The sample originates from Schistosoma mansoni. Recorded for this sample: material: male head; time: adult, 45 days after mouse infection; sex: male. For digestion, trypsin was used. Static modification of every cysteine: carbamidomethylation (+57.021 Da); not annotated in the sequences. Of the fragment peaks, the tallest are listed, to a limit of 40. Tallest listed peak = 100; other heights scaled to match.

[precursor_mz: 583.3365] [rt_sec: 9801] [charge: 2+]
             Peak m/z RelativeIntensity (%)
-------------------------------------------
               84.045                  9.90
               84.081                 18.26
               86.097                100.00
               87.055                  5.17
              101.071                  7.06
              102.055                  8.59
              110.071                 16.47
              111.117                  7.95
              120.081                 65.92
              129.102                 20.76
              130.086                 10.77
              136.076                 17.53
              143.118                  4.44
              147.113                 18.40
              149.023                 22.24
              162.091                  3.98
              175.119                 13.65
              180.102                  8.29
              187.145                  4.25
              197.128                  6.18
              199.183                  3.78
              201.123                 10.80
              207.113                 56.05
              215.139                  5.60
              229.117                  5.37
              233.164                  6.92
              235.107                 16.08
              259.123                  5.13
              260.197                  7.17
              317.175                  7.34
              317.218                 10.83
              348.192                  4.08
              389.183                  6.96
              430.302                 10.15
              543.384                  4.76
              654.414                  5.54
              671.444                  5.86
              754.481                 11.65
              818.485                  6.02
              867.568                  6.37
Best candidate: SFLM[+15.9949]QILGLK (prob. 99%)
Modified residues: oxidation on M4 | Precursor error: +0.7 ppm | Matched intensity: 71%
Fragment ions: immonium L/I 86.097, immonium F 120.081, a_2 207.113, y_1-H2O 129.102, y_1 147.113, immonium K-NH3 84.081, b_2 235.107, y_7-CH4SO 754.481, y_3 317.218, y_1-NH3 130.086, y_4 430.302, immonium Q-NH3 84.045, y_2 260.197, immonium Q 101.071, int LM[+15.9949]Q 389.183, y_8-CH4SO 867.568, y_7 818.485, y_6 671.444, y_6-NH3 654.414, y_5 543.384, b_3 348.192